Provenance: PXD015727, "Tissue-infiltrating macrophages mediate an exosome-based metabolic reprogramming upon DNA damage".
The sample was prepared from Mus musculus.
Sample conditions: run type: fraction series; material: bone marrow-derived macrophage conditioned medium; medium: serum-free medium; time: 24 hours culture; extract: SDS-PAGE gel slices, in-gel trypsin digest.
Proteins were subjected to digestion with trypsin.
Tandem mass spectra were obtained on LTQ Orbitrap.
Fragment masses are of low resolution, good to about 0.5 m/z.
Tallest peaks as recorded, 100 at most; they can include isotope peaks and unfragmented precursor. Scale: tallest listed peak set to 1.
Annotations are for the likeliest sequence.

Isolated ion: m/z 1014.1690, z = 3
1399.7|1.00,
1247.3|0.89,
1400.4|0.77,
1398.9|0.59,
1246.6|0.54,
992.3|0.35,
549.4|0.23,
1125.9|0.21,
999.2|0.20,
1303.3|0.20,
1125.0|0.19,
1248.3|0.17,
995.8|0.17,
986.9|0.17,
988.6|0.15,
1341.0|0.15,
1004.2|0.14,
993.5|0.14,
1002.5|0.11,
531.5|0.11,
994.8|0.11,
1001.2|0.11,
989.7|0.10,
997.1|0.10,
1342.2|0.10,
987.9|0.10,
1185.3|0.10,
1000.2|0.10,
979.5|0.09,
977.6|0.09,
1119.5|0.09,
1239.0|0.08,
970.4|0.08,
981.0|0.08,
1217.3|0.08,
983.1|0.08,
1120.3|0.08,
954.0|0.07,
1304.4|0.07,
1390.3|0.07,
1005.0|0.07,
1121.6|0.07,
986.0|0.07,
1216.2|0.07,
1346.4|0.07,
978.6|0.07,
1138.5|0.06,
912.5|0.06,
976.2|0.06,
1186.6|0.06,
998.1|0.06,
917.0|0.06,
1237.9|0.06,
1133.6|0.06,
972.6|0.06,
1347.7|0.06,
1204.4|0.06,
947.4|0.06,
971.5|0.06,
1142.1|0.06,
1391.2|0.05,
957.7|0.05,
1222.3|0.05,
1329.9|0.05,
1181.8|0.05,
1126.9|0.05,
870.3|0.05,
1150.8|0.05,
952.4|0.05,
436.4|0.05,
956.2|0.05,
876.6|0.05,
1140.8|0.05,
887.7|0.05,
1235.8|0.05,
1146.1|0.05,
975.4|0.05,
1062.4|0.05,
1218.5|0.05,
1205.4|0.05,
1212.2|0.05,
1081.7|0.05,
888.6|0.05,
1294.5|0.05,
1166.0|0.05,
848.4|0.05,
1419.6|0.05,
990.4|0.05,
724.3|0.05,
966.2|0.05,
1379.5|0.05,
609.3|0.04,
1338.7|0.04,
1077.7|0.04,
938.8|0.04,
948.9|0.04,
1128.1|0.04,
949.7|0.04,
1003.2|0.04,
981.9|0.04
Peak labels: 609.3 (y5) | 724.3 (y6) | 887.7 (y7) | 988.6 (y8) | 1119.5 (y9) | 1133.6 (y19++) | 1246.6 (y21++) | 1303.3 (y22++) | 436.4 (b4) | 549.4 (b5) | 1398.9 (b24++) | 531.5 (b5-H2O) | 989.7 (y8 13C) | 1120.3 (y9 13C)
Call: SGYKIPELSQSLDYIQVMTYDLHDPK
Match confidence: confident, 99%
Elemental formula: C137H210N32O44S; Monoisotopic mass: 3039.4899 Da; Precursor error: -1.6 ppm; Matched intensity: 21%; Bonds covered: 9 of 25; Neutral mass: 3039.485 Da; Order taken from the database: S1-K4, P6-E7, L8-V17, L22-D24, P25-K26